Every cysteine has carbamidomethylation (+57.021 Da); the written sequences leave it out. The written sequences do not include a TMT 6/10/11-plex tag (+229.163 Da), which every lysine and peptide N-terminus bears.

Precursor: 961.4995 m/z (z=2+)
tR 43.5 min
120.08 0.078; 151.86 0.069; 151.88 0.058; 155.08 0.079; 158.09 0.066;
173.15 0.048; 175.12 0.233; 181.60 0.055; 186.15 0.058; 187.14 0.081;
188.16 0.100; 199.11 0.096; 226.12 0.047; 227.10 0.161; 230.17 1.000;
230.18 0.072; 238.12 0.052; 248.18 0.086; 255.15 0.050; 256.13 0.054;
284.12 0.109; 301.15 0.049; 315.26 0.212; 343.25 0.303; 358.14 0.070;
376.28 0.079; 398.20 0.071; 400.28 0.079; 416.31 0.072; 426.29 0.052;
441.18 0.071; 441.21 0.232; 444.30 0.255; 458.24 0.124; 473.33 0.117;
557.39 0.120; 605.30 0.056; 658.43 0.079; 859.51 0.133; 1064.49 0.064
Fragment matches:
m/z 175.12: y1
m/z 458.24: y4
m/z 605.30: y5
m/z 343.25: b1
m/z 444.30: b2
m/z 557.39: b3
m/z 658.43: b4
m/z 859.51: b6
m/z 158.09: y1-17
m/z 441.21: y4-17
m/z 426.29: b2-18
m/z 315.26: a1
m/z 416.31: a2
m/z 155.08: PG internal
m/z 199.11: PE-28 internal
m/z 227.10: PE internal
m/z 284.12: PGE internal
m/z 358.14: PEM internal
m/z 120.08: F immonium
m/z 230.17: whole tag
Possible identities: {"LTITSNPEMTFPGER": 0.99}
Molecular formula: C81[13C]4H137N20[15N]O27S | Mass error: +1.4 ppm | Cleavages seen: 8 of 14 | Protein: Protein unc-45 homolog A (Unc45a, Q32PZ3)

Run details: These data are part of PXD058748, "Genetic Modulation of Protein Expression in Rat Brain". Sample species: Rattus norvegicus. Sample details: material: whole brain. Peptides were produced with trypsin as the protease. Tandem mass spectra were obtained on Orbitrap Fusion by means of HCD fragmentation.